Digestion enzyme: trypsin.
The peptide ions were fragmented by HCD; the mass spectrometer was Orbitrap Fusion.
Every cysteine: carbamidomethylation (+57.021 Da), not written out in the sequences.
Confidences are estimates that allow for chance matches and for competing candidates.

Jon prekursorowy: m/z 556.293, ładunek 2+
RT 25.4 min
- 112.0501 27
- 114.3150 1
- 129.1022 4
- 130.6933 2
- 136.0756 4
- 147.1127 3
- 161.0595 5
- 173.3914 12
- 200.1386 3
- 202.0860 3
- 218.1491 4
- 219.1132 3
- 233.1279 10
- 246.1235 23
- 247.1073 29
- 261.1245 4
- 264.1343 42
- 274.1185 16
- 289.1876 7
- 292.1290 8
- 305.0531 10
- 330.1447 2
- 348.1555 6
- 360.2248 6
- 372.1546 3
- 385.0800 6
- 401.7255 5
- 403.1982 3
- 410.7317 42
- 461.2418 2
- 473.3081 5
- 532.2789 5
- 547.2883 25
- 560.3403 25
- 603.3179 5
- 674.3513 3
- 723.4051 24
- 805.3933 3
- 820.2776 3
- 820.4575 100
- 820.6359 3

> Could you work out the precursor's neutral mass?
1110.571 Da, obtained as 2 × (m/z − 1.00728).

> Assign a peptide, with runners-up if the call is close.
- QYPYSIAAAK, 99%

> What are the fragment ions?
129.1022 → y1-H2O
136.0756 → immonium Y
147.1127 → y1
200.1386 → y2-H2O
218.1491 → y2
233.1279 → internal-YP-CO
261.1245 → internal-YP
264.1343 → a2
274.1185 → b2-H2O
289.1876 → y3
292.1290 → b2
330.1447 → internal-PYS-H2O
348.1555 → internal-PYS
360.2248 → y4
372.1546 → b3-NH3
401.7255 → y8-H2O++
410.7317 → y8++
461.2418 → internal-PYSI
473.3081 → y5
532.2789 → internal-PYSIA
547.2883 → prec-H2O++
560.3403 → y6
603.3179 → internal-PYSIAA
723.4051 → y7
805.3933 → b7-H2O
820.4575 → y8

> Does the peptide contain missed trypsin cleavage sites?
It has none.

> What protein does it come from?
Bacterial extracellular solute-binding protein (FEAC_09250, A0A0D8FVB3), residues 402 to 411.